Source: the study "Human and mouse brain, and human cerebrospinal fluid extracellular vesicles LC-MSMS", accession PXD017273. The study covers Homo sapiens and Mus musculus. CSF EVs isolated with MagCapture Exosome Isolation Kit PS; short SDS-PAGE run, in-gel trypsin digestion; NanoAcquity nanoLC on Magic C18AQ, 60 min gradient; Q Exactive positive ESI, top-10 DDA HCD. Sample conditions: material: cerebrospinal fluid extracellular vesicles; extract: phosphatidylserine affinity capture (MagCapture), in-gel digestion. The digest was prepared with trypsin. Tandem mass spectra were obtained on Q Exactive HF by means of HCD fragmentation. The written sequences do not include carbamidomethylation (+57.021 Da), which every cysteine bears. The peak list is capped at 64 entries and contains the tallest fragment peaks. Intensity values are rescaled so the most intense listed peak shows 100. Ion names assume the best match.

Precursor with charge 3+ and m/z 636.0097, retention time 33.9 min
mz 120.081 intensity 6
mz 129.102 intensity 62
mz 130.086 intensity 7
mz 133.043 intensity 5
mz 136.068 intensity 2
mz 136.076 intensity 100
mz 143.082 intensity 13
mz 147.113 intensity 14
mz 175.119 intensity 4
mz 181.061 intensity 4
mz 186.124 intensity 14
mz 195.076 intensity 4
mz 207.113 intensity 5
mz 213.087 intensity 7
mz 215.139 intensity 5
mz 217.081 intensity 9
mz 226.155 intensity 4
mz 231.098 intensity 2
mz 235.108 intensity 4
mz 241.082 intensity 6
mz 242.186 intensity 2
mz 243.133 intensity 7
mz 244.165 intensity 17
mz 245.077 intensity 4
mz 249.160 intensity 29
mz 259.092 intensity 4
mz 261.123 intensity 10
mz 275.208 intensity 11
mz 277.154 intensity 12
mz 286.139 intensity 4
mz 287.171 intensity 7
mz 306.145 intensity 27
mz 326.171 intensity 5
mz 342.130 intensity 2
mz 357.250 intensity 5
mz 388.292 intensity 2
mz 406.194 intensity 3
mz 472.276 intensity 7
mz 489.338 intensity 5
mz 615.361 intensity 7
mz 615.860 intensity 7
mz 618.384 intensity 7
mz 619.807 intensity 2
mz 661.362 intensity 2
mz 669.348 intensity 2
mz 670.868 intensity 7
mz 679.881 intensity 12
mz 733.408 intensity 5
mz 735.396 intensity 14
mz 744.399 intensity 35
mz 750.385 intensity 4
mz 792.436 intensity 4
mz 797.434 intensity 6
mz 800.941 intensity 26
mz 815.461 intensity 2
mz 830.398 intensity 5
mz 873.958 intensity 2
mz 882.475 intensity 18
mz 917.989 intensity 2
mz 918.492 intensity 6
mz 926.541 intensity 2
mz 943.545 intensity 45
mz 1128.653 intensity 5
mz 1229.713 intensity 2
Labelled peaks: y1 147.113; y2 275.208; y3 388.292; y4 489.338; y5 618.384; y6 733.408; y8 943.545; y8++ 472.276; y10 1128.653; y11 1229.713; y11++ 615.361; y12++ 679.881; y13++ 744.399; y14++ 800.941; y15++ 882.475; y16++ 917.989; b2 143.082; b3 306.145; y1-H2O 129.102; y1-NH3 130.086; y12-H2O++ 670.868; y13-H2O++ 735.396; y14-NH3++ 792.436; y15-NH3++ 873.958; internal-GK 186.124; internal-AY-CO 207.113; internal-ET-H2O 213.087; internal-TL 215.139; internal-DE-CO 217.081; internal-KP 226.155; internal-ET 231.098; internal-AY 235.108; internal-Q[Deamidated]E-H2O 241.082; internal-LK 242.186; internal-LQ[Deamidated] 243.133; internal-DE 245.077; internal-YL-CO 249.160; internal-Q[Deamidated]E 259.092; internal-YL 277.154; internal-TGK 287.171; internal-PLD 326.171; internal-PLDETL 669.348; imm Y 136.076; y11++ 13C 615.860
Proposed peptide: AAYLQ[Deamidated]ETGKPLDETLKK (very high, 99%)
Formula: C85H140N20O29; Calculated mass: 1905.0095 Da; Mass error: -1.2 ppm; Backbone bonds with an ion: 14 of 16; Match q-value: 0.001